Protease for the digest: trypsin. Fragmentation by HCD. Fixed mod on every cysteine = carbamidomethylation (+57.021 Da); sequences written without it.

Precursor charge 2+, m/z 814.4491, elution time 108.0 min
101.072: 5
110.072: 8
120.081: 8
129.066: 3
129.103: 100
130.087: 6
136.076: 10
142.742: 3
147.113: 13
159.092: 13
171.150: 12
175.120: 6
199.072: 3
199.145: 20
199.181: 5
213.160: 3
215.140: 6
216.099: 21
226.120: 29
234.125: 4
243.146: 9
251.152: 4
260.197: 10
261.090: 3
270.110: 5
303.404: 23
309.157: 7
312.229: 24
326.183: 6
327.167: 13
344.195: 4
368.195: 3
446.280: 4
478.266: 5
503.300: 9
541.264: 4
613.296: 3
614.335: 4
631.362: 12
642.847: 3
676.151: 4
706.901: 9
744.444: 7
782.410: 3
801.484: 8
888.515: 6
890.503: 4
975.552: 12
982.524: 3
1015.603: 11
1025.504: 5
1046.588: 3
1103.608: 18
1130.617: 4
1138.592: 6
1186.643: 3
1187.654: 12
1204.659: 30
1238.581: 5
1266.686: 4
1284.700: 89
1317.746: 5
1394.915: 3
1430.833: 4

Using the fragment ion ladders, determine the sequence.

Since the precursor at m/z 814.4491 has charge 2+, its neutral mass is 1626.884 Da.

y ladder, read from the C-terminal end, beginning with water plus a proton (19.018):
y1 147.113: +128.095 = K
y2 260.197: +113.084 = L/I
y3 446.280: +186.083 = W
y4 503.300: +57.020 = G
y5 631.362: +128.062 = Q
y6 744.444: +113.082 = L/I
y? 1015.603: +271.159 = an unassigned stretch
y? 1130.617: +115.014 = D
y? 1187.654: +57.037 = G
y? 1284.700: +97.046 = P
Last y ion to whole peptide (MH+): 343.19 = an unassigned stretch

Start at 1.007 (a proton) and follow the b series from the N-terminus:
b2 216.099: +215.092 = a mass that would fit N + T, or Q + S
b3 344.195: +128.096 = K
b? 613.296: +269.101 = an unassigned stretch

Combined: (215.092 Da)KPGD(271.159 Da)LQGWLK. These steps give only the mass of each gap. Mass does not tell L from I, so L stands for either.

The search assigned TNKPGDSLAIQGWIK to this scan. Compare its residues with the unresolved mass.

Gap 215.092 -> TN (215.091)
Gap 271.159 -> SLA (271.153)
Total: 1626.873 Da calculated, 1626.884 Da from the precursor.

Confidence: 99%
Fragment annotation:
147.113 → y1 +K
260.197 → y2 +I
446.280 → y3 +W
503.300 → y4 +G
631.362 → y5 +Q
744.444 → y6 +I
1015.603 → y9 +SLA
1130.617 → y10 +D
1187.654 → y11 +G
1284.700 → y12 +P
642.847 → y12²⁺
706.901 → y13²⁺ +K
216.099 → b2 +TN
344.195 → b3 +K
613.296 → b6 +PGD
129.103 → y1-H2O
130.087 → y1-NH3
614.335 → y5-NH3
1266.686 → y12-H2O
199.072 → b2-NH3
326.183 → b3-H2O
327.167 → b3-NH3
270.110 → int PGD
541.264 → int PGDSLA
101.072 → imm(Q)
159.092 → imm(W)